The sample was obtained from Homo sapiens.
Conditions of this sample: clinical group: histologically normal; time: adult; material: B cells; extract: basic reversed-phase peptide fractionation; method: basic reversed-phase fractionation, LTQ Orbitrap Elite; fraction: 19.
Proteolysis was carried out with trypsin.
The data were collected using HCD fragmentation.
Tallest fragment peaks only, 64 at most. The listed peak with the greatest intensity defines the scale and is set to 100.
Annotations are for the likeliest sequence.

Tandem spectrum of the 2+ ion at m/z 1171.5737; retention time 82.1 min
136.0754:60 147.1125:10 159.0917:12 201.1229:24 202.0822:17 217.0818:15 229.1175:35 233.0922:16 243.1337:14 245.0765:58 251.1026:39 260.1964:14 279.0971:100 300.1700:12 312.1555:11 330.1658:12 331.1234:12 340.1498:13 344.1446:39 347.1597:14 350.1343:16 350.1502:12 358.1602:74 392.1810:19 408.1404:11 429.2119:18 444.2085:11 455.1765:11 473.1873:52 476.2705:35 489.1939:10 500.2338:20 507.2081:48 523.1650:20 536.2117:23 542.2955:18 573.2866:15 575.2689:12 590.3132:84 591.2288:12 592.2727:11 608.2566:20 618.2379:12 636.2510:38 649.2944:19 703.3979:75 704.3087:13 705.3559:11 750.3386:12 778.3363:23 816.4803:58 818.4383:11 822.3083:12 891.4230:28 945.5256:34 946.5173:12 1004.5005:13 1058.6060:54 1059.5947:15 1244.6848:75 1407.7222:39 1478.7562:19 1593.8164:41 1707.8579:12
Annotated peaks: {"y(1) +K": 147.1125, "y(2) +L": 260.1964, "y(4) +SE": 476.2705, "y(5) +N": 590.3132, "y(6) +I": 703.3979, "y(7) +L": 816.4803, "y(8) +E": 945.5256, "y(9) +L": 1058.6060, "y(10) +W": 1244.6848, "y(13) +DAY": 1593.8164, "b(2) +YD": 279.0971, "b(3) +L": 392.1810, "b(4) +D": 507.2081, "b(5) +E": 636.2510, "y(5)-NH3": 573.2866, "b(4)-H2O": 489.1939, "b(5)-H2O": 618.2379, "a(2)": 251.1026, "a(5)": 608.2566, "int(DL-CO)": 201.1229, "int(NS)": 202.0822, "int(SE)": 217.0818, "int(DL)": 229.1175, "int(EI)": 243.1337, "int(DE)": 245.0765, "int(WL)": 300.1700, "int(SEL-H2O)": 312.1555, "int(SEL)": 330.1658, "int(NSE)": 331.1234, "int(LDE-H2O)": 340.1498, "int(DLD)": 344.1446, "int(DAY)": 350.1343, "int(YW)": 350.1502, "int(LDE)": 358.1602, "int(WLE)": 429.2119, "int(INSE)": 444.2085, "int(DLDE)": 473.1873, "int(DAYW)": 536.2117, "int(WLEL)": 542.2955, "int(YWLE)": 592.2727, "Y immonium": 136.0754, "W immonium": 159.0917}
Match: YDLDEIDAYWLELINSELK
How sure: near certain
Next best: none in contention
Mods: none
Monoisotopic mass: 2341.1366 Da
Error: -1.6 ppm
Protein match: E3 ubiquitin-protein ligase Jade-2 (JADE2, Q9NQC1)
Position in protein: 137-155
Observed mass: 2341.133 Da